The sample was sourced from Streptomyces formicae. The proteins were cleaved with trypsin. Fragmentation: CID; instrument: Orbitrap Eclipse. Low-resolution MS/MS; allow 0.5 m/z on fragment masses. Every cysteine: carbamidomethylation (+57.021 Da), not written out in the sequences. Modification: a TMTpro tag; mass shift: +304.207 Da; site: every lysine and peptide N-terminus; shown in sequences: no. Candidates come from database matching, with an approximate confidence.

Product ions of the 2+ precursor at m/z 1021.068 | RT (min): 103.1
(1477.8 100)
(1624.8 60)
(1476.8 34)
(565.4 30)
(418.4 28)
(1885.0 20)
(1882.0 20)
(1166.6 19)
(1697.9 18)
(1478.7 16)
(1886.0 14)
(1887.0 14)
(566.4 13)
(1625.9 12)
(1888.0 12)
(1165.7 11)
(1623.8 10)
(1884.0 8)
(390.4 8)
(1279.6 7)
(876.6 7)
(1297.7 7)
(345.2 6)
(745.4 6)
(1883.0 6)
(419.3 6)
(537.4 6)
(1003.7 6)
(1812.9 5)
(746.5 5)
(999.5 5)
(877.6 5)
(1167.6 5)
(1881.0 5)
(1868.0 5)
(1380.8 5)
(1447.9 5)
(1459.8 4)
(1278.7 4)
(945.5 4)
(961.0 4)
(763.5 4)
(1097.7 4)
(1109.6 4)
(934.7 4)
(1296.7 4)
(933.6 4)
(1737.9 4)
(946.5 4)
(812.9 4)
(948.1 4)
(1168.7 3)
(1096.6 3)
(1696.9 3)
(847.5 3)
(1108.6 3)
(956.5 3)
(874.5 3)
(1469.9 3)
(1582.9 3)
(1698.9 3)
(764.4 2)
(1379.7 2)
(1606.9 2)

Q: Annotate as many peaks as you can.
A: 345.2: y3 | 874.5: y8 | 945.5: y9 | 1108.6: y10 | 1165.7: y11 | 1476.8: y14 | 1623.8: y15 | 418.4: b1 | 565.4: b2 | 763.5: b4 | 876.6: b5 | 933.6: b6 | 1096.6: b7 | 1296.7: b9 | 1696.9: b13 | 1459.8: y14-17 | 1606.9: y15-17 | 1380.8: b10-17 | 390.4: a1 | 537.4: a2 | 419.3: b1+i | 566.4: b2+i | 764.4: b4+i | 877.6: b5+i

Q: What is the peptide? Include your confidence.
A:
* LFPTLGYAETALDAVR - 99%